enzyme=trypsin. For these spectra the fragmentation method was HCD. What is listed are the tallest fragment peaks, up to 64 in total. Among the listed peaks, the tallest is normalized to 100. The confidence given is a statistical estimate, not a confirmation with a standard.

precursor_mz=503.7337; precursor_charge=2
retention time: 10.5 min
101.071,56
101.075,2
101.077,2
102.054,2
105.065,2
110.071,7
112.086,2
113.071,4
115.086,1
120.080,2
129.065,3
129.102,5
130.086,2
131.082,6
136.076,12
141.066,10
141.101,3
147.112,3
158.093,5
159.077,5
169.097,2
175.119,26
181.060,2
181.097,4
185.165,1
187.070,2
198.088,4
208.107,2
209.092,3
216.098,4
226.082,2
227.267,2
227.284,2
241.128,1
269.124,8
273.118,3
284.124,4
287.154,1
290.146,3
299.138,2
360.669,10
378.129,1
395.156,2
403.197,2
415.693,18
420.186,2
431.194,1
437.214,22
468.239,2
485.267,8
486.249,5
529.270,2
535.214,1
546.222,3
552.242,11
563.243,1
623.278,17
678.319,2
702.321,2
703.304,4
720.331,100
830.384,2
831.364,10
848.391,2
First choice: ASQPADFDR - confident
Modifications: none; Molecular formula: C42H63N13O16; Calculated monoisotopic mass: 1005.4516 Da; Error: +1.3 ppm; Backbone bonds with an ion: 7 of 8; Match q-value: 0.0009; Observed mass: 1005.453 Da; Peptide ends: one end was not made by the enzyme; Stretches of unproven order: A1-S2
Identified fragments:
| m/z | ion |
|---|---|
| 101.07 | Imm-Q |
| 112.09 | Imm-R-NH3 |
| 120.08 | Imm-F |
| 131.08 | a2 |
| 141.07 | b2-H2O |
| 141.10 | PA-CO internal |
| 158.09 | y1-NH3 |
| 159.08 | b2 |
| 169.10 | PA internal |
| 175.12 | y1 |
| 187.07 | AD internal |
| 198.09 | SQ-H2O internal |
| 216.10 | SQ internal |
| 269.12 | b3-H2O |
| 273.12 | y2-NH3 |
| 284.12 | PAD internal |
| 290.15 | y2 |
| 360.67 | y6++ |
| 378.13 | DFD internal |
| 415.69 | y7-H2O++ |
| 420.19 | y3-NH3 |
| 431.19 | PADF internal |
| 437.21 | y3 |
| 535.21 | y4-NH3 |
| 546.22 | PADFD internal |
| 552.24 | y4 |
| 623.28 | y5 |
| 702.32 | y6-H2O |
| 703.30 | y6-NH3 |
| 720.33 | y6 |
| 830.38 | y7-H2O |
| 831.36 | y7-NH3 |
| 848.39 | y7 |